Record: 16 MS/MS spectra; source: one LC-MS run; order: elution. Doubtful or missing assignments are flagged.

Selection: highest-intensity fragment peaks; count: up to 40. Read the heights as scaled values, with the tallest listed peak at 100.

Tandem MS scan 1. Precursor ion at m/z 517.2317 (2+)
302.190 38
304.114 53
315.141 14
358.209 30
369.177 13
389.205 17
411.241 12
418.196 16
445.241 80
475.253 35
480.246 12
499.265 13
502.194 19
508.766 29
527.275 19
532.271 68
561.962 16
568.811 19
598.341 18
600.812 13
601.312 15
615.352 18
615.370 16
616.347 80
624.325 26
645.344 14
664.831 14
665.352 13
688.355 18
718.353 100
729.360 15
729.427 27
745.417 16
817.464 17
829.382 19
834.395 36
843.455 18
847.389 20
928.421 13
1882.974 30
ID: DAEWGAEQK
Assignment confidence: 99%
Fragment ions: y4 = 475.253; y5 = 532.271; y6 = 718.353; y7 = 847.389; b4 = 502.194; y7-H2O = 829.382
Probably mixed in: STDLVASGPGK (2+), giving b3 = 304.114; y4 = 358.209; y5 = 445.241; y9 = 843.455

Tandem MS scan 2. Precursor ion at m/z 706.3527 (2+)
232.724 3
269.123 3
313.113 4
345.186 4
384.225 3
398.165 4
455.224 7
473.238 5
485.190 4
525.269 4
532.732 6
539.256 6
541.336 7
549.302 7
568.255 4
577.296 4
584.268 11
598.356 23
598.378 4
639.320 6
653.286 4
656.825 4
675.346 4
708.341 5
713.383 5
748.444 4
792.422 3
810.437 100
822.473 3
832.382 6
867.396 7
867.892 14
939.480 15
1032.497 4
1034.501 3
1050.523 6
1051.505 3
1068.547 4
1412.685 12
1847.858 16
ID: VSASQEPDGPPISK
Assignment confidence: 90%
Fragment ions: y5 = 541.336; y6 = 598.356; y7 = 713.383; y8 = 810.437; y9 = 939.480; y13++ = 656.825; b5 = 473.238; y8-H2O = 792.422; y10-NH3 = 1050.523; y10-H2O++ = 525.269; b5-H2O = 455.224; b6-H2O = 584.268; PDGPPI internal = 577.296

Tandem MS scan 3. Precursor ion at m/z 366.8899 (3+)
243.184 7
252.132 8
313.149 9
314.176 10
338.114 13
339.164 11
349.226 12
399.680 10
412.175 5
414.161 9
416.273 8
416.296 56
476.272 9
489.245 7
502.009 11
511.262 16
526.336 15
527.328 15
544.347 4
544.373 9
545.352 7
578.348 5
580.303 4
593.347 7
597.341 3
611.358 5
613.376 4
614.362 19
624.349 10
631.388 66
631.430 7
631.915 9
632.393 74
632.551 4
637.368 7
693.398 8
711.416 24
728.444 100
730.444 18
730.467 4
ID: SIGLPSQIKR
Assignment confidence: 90%
Fragment ions: y3 = 416.296; y4 = 544.347; y5 = 631.388; y6 = 728.444; y4-NH3 = 527.328; y5-H2O = 613.376; y5-NH3 = 614.362; y6-NH3 = 711.416; PSQ internal = 313.149

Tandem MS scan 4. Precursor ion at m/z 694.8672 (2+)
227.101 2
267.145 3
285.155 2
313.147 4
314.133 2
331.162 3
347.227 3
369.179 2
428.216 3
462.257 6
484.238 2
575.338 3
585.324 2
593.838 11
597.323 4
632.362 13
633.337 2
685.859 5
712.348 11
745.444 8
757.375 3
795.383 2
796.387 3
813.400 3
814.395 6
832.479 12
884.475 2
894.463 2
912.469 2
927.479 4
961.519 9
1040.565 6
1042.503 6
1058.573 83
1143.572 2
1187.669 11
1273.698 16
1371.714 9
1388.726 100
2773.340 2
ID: DSKPESLGIDTVK
Assignment confidence: 99%
Fragment ions: y3 = 347.227; y4 = 462.257; y5 = 575.338; y6 = 632.362; y7 = 745.444; y8 = 832.479; y9 = 961.519; y10 = 1058.573; y11++ = 593.838; y12 = 1273.698; b3 = 331.162; b4 = 428.216; b7 = 757.375; b8 = 814.395; b9 = 927.479; b10 = 1042.503; y10-H2O = 1040.565; y11-NH3++ = 585.324; b3-H2O = 313.147; b3-NH3 = 314.133; b8-H2O = 796.387; precursor-H2O++ = 685.859; precursor = 1388.726; PE internal = 227.101; PESLG internal = 484.238; PESLGI internal = 597.323

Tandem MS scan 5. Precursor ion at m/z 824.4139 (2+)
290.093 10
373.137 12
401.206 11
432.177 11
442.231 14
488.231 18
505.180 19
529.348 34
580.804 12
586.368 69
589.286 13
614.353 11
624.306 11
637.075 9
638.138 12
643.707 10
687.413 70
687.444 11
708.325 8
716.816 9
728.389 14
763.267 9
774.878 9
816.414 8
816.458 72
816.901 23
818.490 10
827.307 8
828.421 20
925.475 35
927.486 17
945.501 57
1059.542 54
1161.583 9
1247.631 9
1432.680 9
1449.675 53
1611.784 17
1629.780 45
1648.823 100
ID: VVSDSTNEETGQLIR
Assignment confidence: 99%
Fragment ions: y4 = 529.348; y5 = 586.368; y6 = 687.413; y7 = 816.458; y8 = 945.501; y9 = 1059.542; y10++ = 580.804; y11 = 1247.631; y11++ = 624.306; y13 = 1449.675; y14++ = 774.878; b4 = 401.206; b5 = 488.231; b6 = 589.286; y8-H2O = 927.486; y13-NH3 = 1432.680; NEE internal = 373.137

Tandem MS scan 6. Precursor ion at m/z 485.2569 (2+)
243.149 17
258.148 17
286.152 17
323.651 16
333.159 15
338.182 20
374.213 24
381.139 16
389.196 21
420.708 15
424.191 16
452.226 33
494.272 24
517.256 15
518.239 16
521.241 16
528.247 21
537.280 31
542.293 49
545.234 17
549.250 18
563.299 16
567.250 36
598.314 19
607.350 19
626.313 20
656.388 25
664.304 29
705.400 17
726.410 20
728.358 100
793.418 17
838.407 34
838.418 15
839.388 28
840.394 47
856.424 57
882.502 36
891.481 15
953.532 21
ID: IQGETFFK
Assignment confidence: 90%
Fragment ions: y4 = 542.293; y6 = 728.358; y7 = 856.424; y7-H2O = 838.407; y7-NH3 = 839.388

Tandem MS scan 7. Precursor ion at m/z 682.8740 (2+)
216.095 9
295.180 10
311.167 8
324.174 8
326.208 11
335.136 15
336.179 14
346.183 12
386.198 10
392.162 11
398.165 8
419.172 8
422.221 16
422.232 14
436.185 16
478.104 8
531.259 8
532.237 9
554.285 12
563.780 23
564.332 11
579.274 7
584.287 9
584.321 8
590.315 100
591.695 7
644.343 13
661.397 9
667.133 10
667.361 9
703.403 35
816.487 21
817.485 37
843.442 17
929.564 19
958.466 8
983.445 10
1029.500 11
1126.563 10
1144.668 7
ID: YGNTILLPASTSK
Assignment confidence: 99%
Fragment ions: y4 = 422.221; y6 = 590.315; y7 = 703.403; y8 = 816.487; y9 = 929.564; y11 = 1144.668; b3 = 335.136; b4 = 436.185; b5-H2O = 531.259; b5-NH3 = 532.237; b6-H2O = 644.343

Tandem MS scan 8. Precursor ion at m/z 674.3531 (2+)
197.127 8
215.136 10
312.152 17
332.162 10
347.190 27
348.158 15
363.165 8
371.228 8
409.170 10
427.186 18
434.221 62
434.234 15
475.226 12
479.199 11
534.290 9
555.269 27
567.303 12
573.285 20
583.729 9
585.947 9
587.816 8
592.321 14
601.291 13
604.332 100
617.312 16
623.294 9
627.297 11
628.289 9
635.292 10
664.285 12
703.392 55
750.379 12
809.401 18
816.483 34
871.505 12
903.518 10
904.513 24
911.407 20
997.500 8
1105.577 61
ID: EISDSLVAVSAEK
Assignment confidence: 99%
Fragment ions: y3 = 347.190; y4 = 434.221; y6 = 604.332; y7 = 703.392; y8 = 816.483; y9 = 903.518; y11 = 1105.577; b3-H2O = 312.152; b4-H2O = 427.186; b6-H2O = 627.297; a2 = 215.136; SLVA internal = 371.228

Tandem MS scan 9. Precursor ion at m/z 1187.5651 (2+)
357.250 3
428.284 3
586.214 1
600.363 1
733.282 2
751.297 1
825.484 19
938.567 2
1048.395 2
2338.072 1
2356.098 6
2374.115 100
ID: EGSDTNFQGENEQIPQATAPLK
Assignment confidence: 90%
Fragment ions: y3 = 357.250; y4 = 428.284; y6 = 600.363; y8 = 825.484; y9 = 938.567; b7 = 751.297; b6-H2O = 586.214; b7-H2O = 733.282; b10-NH3 = 1048.395; precursor = 2374.115

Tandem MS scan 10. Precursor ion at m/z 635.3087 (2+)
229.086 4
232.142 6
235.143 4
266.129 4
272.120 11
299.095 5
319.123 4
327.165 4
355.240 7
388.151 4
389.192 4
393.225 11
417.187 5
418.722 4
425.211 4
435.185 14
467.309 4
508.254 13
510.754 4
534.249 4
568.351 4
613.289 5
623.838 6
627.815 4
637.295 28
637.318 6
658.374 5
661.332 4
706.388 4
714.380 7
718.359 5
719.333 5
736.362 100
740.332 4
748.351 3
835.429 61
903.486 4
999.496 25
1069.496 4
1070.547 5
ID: EAAYVVEDAFR
Assignment confidence: 99%
Fragment ions: y3 = 393.225; y4 = 508.254; y5 = 637.295; y6 = 736.362; y7 = 835.429; b3 = 272.120; b4 = 435.185; b5 = 534.249; y6-H2O = 718.359; y6-NH3 = 719.333

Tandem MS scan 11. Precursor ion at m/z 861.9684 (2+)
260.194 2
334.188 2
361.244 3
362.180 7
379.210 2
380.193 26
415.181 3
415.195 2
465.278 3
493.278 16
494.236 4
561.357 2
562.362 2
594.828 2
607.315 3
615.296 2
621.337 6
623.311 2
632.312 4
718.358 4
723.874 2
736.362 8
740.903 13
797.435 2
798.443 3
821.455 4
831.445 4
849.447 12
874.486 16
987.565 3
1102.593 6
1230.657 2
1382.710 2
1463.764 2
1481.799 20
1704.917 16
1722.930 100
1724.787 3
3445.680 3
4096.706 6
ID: ELHIQDIPSETVTLK
Assignment confidence: 99%
Fragment ions: y2 = 260.194; y3 = 361.244; y5 = 561.357; y8 = 874.486; y9 = 987.565; y10 = 1102.593; y11 = 1230.657; y13++ = 740.903; y14++ = 797.435; b3 = 380.193; b4 = 493.278; b5 = 621.337; b6 = 736.362; b7 = 849.447; b11++ = 632.312; y11-NH3++ = 607.315; b3-H2O = 362.180; b6-H2O = 718.358; b7-H2O = 831.445; b11-H2O++ = 623.311; a4 = 465.278; a7 = 821.455; precursor = 1722.930; HIQ internal = 379.210; PSET internal = 415.181; HIQD internal = 494.236; PSETVT internal = 615.296

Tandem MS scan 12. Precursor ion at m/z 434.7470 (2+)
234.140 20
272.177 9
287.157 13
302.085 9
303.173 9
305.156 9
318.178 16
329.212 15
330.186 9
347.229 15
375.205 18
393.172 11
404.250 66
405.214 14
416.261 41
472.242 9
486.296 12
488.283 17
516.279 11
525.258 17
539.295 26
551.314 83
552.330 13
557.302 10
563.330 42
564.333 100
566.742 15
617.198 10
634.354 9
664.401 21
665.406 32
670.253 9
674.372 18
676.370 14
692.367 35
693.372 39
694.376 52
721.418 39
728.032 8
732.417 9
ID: FGLFGLSK
Assignment confidence: 99%
Fragment ions: y2 = 234.140; y3 = 347.229; y4 = 404.250; y5 = 551.314; y6 = 664.401; y7 = 721.418; b3 = 318.178; y3-H2O = 329.212

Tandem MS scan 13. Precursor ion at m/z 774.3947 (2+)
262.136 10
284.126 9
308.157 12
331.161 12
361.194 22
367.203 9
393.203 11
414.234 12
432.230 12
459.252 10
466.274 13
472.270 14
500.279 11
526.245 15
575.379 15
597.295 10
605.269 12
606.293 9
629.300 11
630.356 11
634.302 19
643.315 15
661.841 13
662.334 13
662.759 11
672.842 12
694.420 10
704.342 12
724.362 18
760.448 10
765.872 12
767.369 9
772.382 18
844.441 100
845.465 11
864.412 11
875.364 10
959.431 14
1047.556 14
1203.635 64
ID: AC[Carbamidomethyl]IPYVPLSDVDAK
Assignment confidence: 90%
Fragment ions: y6 = 634.302; y8 = 844.441; y11 = 1203.635; b5 = 605.269; b6 = 704.342; y4-H2O = 414.234; precursor-NH3++ = 765.872

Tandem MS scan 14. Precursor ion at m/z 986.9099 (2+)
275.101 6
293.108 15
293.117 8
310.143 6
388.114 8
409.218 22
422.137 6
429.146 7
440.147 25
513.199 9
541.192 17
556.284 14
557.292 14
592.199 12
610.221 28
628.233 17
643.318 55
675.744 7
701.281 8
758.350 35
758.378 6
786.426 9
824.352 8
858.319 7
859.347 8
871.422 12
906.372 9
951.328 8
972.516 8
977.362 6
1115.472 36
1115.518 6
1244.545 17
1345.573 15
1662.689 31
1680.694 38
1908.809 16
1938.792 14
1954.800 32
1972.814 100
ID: YEM[Oxidation]TSTEEDIDSFFSR
Assignment confidence: 99%
Fragment ions: y3 = 409.218; y4 = 556.284; y5 = 643.318; y6 = 758.350; y7 = 871.422; y9 = 1115.518; y10 = 1244.545; y11 = 1345.573; y14 = 1680.694; b2 = 293.117; b3 = 440.147; b4 = 541.192; b5 = 628.233; b7 = 858.319; y14-H2O = 1662.689; b2-H2O = 275.101; b3-H2O = 422.137; b5-H2O = 610.221; a4 = 513.199; precursor = 1972.814

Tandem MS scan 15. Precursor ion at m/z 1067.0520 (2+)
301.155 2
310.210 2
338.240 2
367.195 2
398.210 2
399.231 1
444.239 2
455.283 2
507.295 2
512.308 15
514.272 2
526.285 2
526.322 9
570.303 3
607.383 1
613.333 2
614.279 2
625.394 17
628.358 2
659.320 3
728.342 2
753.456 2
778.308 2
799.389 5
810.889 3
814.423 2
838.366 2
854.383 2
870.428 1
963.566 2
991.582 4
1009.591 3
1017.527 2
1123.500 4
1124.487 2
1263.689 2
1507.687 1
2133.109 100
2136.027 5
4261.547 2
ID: VPISESDAAAETPLYVITTR
Assignment confidence: 90%
Fragment ions: y11 = 1263.689; y19++ = 1017.527; b3 = 310.210; b5 = 526.285; b7 = 728.342; b8 = 799.389; b9 = 870.428; precursor = 2133.109

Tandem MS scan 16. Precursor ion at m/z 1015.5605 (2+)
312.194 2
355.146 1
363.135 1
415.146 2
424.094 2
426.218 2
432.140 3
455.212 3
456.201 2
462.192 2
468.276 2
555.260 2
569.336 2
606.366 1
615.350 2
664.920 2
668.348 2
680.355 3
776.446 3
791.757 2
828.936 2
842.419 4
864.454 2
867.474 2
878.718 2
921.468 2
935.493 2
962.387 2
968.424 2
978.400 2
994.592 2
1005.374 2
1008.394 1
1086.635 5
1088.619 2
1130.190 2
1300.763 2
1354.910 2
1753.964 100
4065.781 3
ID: YLPPC[Carbamidomethyl]VTLPVPSLLSFAR
Assignment confidence: 60%
Fragment ions: y10 = 1086.635; y12 = 1300.763; y16 = 1753.964; TLP internal = 312.194; PPC[Carbamidomethyl] internal = 355.146; PPC[Carbamidomethyl]VT internal = 555.260; PPC[Carbamidomethyl]VTL internal = 668.348

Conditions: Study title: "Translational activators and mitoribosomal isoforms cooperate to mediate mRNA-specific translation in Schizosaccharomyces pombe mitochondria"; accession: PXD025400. This one is from Schizosaccharomyces pombe 927. The study identifies translational activators (Cbp7, Cbp8) and partners controlling Cytb and Cox1 synthesis in fission yeast mitochondria. cMyc-tagged Cbp7, Mrh5 and Ppr4 were immunoprecipitated from mitochondrial extracts, with an untagged wild type as control, and co-purifying proteins were identified by LC-MS/MS. Conditions of this sample: material: mitochondria; extract: anti-cMyc immunoprecipitate. The digest was prepared with trypsin. Data were collected on timsTOF Pro.